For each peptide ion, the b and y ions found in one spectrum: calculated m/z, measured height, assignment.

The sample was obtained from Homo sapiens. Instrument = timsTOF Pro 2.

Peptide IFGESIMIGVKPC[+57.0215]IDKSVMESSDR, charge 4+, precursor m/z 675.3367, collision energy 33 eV
- mz 464.210; intensity 67; annotation y4
- mz 593.253; intensity 56; annotation y5
- mz 647.340; intensity 32; annotation b6
- mz 724.293; intensity 83; annotation y6
- mz 762.345; intensity 37; annotation y13^2
- mz 904.438; intensity 83; annotation y16^2
- mz 910.393; intensity 100; annotation y8
- mz 1038.488; intensity 13; annotation y9
- mz 1083.042; intensity 14; annotation y19^2
- mz 1153.515; intensity 37; annotation y10

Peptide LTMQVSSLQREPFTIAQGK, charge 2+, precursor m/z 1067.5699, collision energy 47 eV
- mz 332.193; intensity 67; annotation y3
- mz 403.230; intensity 48; annotation y4
- mz 516.314; intensity 85; annotation y5
- mz 573.307; intensity 46; annotation b5
- mz 617.362; intensity 57; annotation y6
- mz 660.339; intensity 22; annotation b6
- mz 764.430; intensity 100; annotation y7
- mz 861.483; intensity 50; annotation y8
- mz 1144.614; intensity 22; annotation b10
- mz 1273.657; intensity 22; annotation b11

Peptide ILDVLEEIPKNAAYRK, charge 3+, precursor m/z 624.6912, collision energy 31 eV
- mz 227.175; intensity 60; annotation b2
- mz 342.202; intensity 54; annotation b3
- mz 425.748; intensity 100; annotation y7^2
- mz 466.277; intensity 71; annotation y3
- mz 474.275; intensity 11; annotation y8^2
- mz 530.817; intensity 31; annotation y9^2
- mz 537.314; intensity 45; annotation y4
- mz 595.338; intensity 38; annotation y10^2
- mz 722.394; intensity 41; annotation y6
- mz 765.936; intensity 36; annotation y13^2
- mz 823.449; intensity 45; annotation y14^2
- mz 947.542; intensity 85; annotation y8
- mz 1189.669; intensity 12; annotation y10

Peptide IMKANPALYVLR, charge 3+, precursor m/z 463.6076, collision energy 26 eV
- mz 288.203; intensity 28; annotation y2
- mz 328.183; intensity 41; annotation b6^2
- mz 373.227; intensity 7; annotation b3
- mz 387.271; intensity 28; annotation y3
- mz 416.258; intensity 53; annotation y7^2
- mz 444.264; intensity 23; annotation b4
- mz 473.279; intensity 16; annotation y8^2
- mz 550.335; intensity 55; annotation y4
- mz 558.307; intensity 44; annotation b5
- mz 572.846; intensity 100; annotation y10^2
- mz 663.419; intensity 77; annotation y5
- mz 726.397; intensity 7; annotation b7
- mz 734.456; intensity 7; annotation y6
- mz 831.509; intensity 9; annotation y7
- mz 945.552; intensity 36; annotation y8
- mz 1016.589; intensity 13; annotation y9
- mz 1101.613; intensity 15; annotation b10

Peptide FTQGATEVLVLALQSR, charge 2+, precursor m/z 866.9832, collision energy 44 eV
- mz 262.151; intensity 43; annotation y2
- mz 377.182; intensity 17; annotation b3
- mz 390.210; intensity 38; annotation y3
- mz 434.203; intensity 19; annotation b4
- mz 503.294; intensity 94; annotation y4
- mz 505.241; intensity 8; annotation b5
- mz 574.331; intensity 45; annotation y5
- mz 606.288; intensity 14; annotation b6
- mz 687.415; intensity 20; annotation y6
- mz 735.331; intensity 7; annotation b7
- mz 786.483; intensity 40; annotation y7
- mz 834.399; intensity 27; annotation b8
- mz 899.567; intensity 100; annotation y8
- mz 998.636; intensity 45; annotation y9
- mz 1127.678; intensity 28; annotation y10
- mz 1159.636; intensity 24; annotation b11
- mz 1228.726; intensity 41; annotation y11
- mz 1230.673; intensity 8; annotation b12
- mz 1299.763; intensity 36; annotation y12
- mz 1356.785; intensity 7; annotation y13
- mz 1484.843; intensity 23; annotation y14

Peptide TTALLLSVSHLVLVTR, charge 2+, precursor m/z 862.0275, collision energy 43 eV
- mz 274.140; intensity 31; annotation b3
- mz 276.167; intensity 25; annotation y2
- mz 375.235; intensity 65; annotation y3
- mz 387.224; intensity 43; annotation b4
- mz 488.319; intensity 19; annotation y4
- mz 500.308; intensity 66; annotation b5
- mz 587.388; intensity 50; annotation y5
- mz 613.392; intensity 42; annotation b6
- mz 700.472; intensity 100; annotation y6
- mz 799.492; intensity 24; annotation b8
- mz 837.531; intensity 10; annotation y7
- mz 924.562; intensity 21; annotation y8
- mz 1023.583; intensity 10; annotation b10
- mz 1023.631; intensity 49; annotation y9
- mz 1110.663; intensity 56; annotation y10
- mz 1223.747; intensity 22; annotation y11
- mz 1336.831; intensity 10; annotation y12
- mz 1520.952; intensity 10; annotation y14